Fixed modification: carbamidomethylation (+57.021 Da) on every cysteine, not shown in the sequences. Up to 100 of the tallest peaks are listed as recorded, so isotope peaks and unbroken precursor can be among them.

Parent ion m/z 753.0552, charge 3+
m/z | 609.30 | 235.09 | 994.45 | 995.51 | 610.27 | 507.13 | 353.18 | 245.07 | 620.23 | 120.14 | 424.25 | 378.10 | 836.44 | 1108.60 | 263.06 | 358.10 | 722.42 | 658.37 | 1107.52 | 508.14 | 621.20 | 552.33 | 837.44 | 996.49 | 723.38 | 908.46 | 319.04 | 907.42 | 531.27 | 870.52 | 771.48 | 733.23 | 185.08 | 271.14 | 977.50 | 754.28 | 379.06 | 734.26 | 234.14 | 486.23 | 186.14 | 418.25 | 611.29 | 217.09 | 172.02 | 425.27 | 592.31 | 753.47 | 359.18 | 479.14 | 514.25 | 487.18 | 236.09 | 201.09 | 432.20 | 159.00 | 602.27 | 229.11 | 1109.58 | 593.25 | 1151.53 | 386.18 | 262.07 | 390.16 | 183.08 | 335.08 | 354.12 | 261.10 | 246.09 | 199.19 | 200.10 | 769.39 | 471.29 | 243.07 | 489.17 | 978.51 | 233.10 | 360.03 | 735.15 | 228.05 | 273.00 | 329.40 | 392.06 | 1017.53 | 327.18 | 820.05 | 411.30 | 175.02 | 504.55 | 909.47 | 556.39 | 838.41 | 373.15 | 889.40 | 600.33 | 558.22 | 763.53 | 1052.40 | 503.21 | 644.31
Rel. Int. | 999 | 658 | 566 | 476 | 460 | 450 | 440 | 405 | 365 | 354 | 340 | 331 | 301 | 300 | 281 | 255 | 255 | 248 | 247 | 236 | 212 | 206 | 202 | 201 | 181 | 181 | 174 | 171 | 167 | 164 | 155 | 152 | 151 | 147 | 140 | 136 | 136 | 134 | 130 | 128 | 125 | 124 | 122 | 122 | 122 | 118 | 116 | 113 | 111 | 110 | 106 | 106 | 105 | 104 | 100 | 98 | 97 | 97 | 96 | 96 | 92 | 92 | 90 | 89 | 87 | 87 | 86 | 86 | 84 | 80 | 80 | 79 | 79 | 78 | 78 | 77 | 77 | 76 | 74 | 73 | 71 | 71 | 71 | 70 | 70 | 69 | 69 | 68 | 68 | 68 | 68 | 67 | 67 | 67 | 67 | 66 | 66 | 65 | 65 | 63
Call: DFDEIIFGNVLSANLGQAPAR[Label:13C(6)15N(4)]
Confidence in the match: confident, 99%
PTMs: a heavy SILAC label on R21
Elemental formula: C94[13C]6H155N23[15N]4O32
Calculated mass: 2256.1414 Da
Precursor error: +1.0 ppm
Cleavages seen: 15 of 20
Source protein: Acetyl-CoA acetyltransferase (ERG10, P41338)
Peaks accounted for:
- immonium F, 120.14
- y1, 185.08
- a2, 235.09
- b2-18, 245.07
- b2, 263.06
- y3, 353.18
- y3 13C, 354.12
- b3, 378.10
- y4, 424.25
- y4 13C, 425.27
- a4, 479.14
- b4, 507.13
- y5, 552.33
- b5-18, 602.27
- y6, 609.30
- y6 13C, 610.27
- b5, 620.23
- y7, 722.42
- b6, 733.23
- y8, 836.44
- y8 13C, 837.44
- y9-18, 889.40
- y9, 907.42
- b17-18^2, 908.46
- y10-17, 977.50
- y10-17 13C, 978.51
- y10, 994.45
- y11, 1107.52

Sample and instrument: Sample source (organism): Saccharomyces cerevisiae. Sample conditions: material: chromatin fraction. Enzymatic digestion was performed using trypsin. The instrument in this experiment was Orbitrap Fusion; ions were fragmented by HCD. Expect fragment mass errors of up to 0.5 m/z.